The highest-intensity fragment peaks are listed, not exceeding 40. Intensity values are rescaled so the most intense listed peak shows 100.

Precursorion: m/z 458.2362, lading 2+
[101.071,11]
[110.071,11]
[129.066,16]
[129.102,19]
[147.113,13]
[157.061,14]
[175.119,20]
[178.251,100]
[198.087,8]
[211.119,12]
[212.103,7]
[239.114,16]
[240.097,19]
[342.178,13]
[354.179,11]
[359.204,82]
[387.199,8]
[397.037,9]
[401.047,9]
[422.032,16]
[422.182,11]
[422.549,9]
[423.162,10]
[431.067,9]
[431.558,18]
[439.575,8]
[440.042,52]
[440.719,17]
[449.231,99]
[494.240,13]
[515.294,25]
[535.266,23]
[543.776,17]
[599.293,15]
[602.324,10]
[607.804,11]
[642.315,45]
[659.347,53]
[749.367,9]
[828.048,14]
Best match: QQGSGVPSR [99%]
Theoretical neutral mass: 914.4570 Da; Mass error: +0.9 ppm; Share of listed intensity explained: 45%; Measured neutral mass: 914.458 Da; Order not shown by the fragments: G5-V6, P7-S8
Fragment annotation: a1 101.071; y1 175.119; b2-H2O 239.114; b2-NH3 240.097; y3-NH3 342.178; y3 359.204; precursor-H2O(2+) 449.231; y5 515.294; y6 602.324; y7-NH3 642.315; y7 659.347

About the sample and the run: The origin of the sample is Homo sapiens. Conditions of this sample: material: blood plasma IgG; clinical group: healthy control. The protein sample was treated with trypsin for digestion. Instrument: Orbitrap Fusion Lumos (fragmentation by HCD).